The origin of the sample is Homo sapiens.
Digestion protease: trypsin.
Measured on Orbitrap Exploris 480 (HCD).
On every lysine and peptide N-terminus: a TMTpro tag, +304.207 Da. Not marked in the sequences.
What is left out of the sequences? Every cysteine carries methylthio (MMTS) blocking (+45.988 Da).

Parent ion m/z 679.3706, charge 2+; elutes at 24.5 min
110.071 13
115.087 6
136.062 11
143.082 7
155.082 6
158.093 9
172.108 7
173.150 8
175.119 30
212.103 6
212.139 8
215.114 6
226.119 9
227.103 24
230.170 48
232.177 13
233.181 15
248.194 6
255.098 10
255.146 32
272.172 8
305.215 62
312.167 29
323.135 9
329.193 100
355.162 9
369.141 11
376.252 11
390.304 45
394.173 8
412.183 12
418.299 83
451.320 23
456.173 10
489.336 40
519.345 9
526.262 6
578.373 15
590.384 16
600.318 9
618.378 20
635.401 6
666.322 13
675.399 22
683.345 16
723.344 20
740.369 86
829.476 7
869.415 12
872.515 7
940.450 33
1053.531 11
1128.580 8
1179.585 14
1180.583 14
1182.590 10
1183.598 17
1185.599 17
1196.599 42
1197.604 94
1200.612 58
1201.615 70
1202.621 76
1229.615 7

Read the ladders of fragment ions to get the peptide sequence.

The precursor has m/z 679.3706 and charge 2+, which gives a neutral mass of 1356.727 Da.

Starting from water plus a proton (19.018), the y series reads from the C-terminus:
y1 175.119: +156.101 = R
y2 272.172: +97.053 = P
y3 329.193: +57.021 = G
y 683.345: +354.152 = a gap of unknown composition
y 740.369: +57.024 = G
y 869.415: +129.046 = E
y 940.450: +71.035 = A
From the last y ion to the intact peptide (MH+): 417.28 = L/I with the terminal +304.21

b series | from N-terminus | start H+ (1.007):
b1 418.299: +417.292 = L/I with the terminal +304.21
b2 489.336: +71.037 = A
b3 618.378: +129.042 = E
b4 675.399: +57.021 = G
b6 829.476: +154.077 = a gap that could be G + P

b 829.476 plus y 329.193 differs from the neutral mass plus two protons by 200.07 = a gap that could be A + E

Partial sequence: LAEG<154.077><200.07>GPR. L stands for leucine or isoleucine, which have the same mass.

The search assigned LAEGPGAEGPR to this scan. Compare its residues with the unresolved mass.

154.077: PG, 154.074 by calculation
200.07: AE, 200.080 by calculation
Whole peptide: calculated 1356.732 Da, measured 1356.727.

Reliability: almost certain
Matched peaks: 155.08 = int. GP, 158.09 = y1-17, 175.12 = y1, 212.10 = int. GPG, 226.12 = int. PGA, 255.15 = y2-17, 272.17 = y2, 305.22 = cleaved tag, 312.17 = y3-17, 329.19 = y3, 355.16 = int. AEGP, 390.30 = a1, 412.18 = int. PGAEG, 418.30 = b1, 489.34 = b2, 590.38 = a3, 618.38 = b3, 666.32 = y7-17, 675.40 = b4, 683.35 = y7, 723.34 = y8-17, 740.37 = y8, 829.48 = b6, 869.42 = y9, 940.45 = y10